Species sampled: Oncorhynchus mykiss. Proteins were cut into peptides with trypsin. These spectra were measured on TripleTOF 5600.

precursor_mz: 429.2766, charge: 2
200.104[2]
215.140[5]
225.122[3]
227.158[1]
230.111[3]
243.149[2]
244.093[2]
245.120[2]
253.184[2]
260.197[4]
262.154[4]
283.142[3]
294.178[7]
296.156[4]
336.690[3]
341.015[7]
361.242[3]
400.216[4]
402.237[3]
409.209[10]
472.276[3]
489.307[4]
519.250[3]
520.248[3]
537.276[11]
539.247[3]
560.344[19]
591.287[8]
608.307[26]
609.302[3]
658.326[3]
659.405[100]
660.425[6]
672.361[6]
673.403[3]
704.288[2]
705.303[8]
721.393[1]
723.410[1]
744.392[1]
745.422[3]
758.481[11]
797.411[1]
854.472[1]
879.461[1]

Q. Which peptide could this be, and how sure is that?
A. VVVAQTLK
Match probability: 99%

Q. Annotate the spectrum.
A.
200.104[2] [internal AQ]
215.140[5] [internal TL]
225.122[3] [none]
227.158[1] [none]
230.111[3] [none]
243.149[2] [none]
244.093[2] [none]
245.120[2] [none]
253.184[2] [none]
260.197[4] [y2+]
262.154[4] [none]
283.142[3] [none]
294.178[7] [none]
296.156[4] [none]
336.690[3] [none]
341.015[7] [none]
361.242[3] [y3+]
400.216[4] [none]
402.237[3] [none]
409.209[10] [none]
472.276[3] [y4-NH3+]
489.307[4] [y4+]
519.250[3] [none]
520.248[3] [none]
537.276[11] [none]
539.247[3] [none]
560.344[19] [y5+]
591.287[8] [none]
608.307[26] [none]
609.302[3] [none]
658.326[3] [none]
659.405[100] [y6+]
660.425[6] [none]
672.361[6] [none]
673.403[3] [none]
704.288[2] [none]
705.303[8] [none]
721.393[1] [none]
723.410[1] [none]
744.392[1] [none]
745.422[3] [none]
758.481[11] [y7+]
797.411[1] [none]
854.472[1] [none]
879.461[1] [none]

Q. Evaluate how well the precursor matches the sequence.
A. With a calculated m/z of 429.2764, the error comes to +0.5 ppm.

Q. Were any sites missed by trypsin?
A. None present.

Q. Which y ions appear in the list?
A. y2, y3, y4, y5, y6 and y7.